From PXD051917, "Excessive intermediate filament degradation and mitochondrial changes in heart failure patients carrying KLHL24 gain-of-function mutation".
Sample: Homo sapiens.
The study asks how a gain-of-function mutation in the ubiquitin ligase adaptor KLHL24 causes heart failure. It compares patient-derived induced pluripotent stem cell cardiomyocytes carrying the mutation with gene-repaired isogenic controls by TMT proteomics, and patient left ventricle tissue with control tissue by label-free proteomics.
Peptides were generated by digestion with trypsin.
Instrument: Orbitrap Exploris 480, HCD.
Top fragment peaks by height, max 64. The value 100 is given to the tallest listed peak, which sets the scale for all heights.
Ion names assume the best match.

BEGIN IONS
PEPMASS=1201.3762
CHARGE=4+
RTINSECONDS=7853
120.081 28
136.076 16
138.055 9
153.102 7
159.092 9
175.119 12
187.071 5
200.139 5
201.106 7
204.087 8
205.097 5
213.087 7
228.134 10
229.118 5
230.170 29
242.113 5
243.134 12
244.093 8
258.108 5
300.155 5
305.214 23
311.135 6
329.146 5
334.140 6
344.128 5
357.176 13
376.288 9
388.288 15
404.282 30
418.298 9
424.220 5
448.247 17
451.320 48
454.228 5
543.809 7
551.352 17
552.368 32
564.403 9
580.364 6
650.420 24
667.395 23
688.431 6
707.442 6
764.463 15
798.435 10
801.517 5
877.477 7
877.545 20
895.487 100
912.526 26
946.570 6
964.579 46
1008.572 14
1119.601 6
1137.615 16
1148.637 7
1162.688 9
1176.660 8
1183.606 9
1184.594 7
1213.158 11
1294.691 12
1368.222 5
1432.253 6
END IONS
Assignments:
451.32: y(1)
552.37: y(2)
667.40: y(3)
798.44: y(4)
895.49: y(5)
448.25: y(5)²⁺
1008.57: y(6)
1137.62: y(7)
404.28: b(1)
551.35: b(2)
650.42: b(3)
707.44: b(4)
764.46: b(5)
877.55: b(6)
964.58: b(7)
1176.66: b(9)
1148.64: b(16)²⁺
1213.16: b(17)²⁺
1294.69: b(18)²⁺
1368.22: b(19)²⁺
1432.25: b(21)²⁺
877.48: y(5)-H2O
1119.60: y(7)-H2O
946.57: b(7)-H2O
376.29: a(1)
187.07: internal GE
200.14: internal NI-CO
205.10: internal FG
213.09: internal PD
228.13: internal NI
243.13: internal EI
244.09: internal EN
258.11: internal EQ
300.16: internal GEI
334.14: internal FGE
344.13: internal PMD
357.18: internal IEN
120.08: immonium F
136.08: immonium Y
305.21: tag ion
Possible identities:
#1 [TMTpro]-VFVGGLSPDTSEEQIK[TMTpro]EYFGAFGEIENIELPMDTK[TMTpro]	0.99
Elemental formula: C199[13C]21H340N42[15N]6O68S
Monoisotopic mass: 4801.4870 Da
Explained intensity: 75%
Bonds covered: 20 of 34
Protein: Heterogeneous nuclear ribonucleoprotein D-like (HNRNPDL, O14979)
Position in protein: 235-269
Species: Homo sapiens
Observed mass: 4801.476 Da
Residues whose order the peaks leave open: P8-D9, T10-K16, G20-A21, F22-I28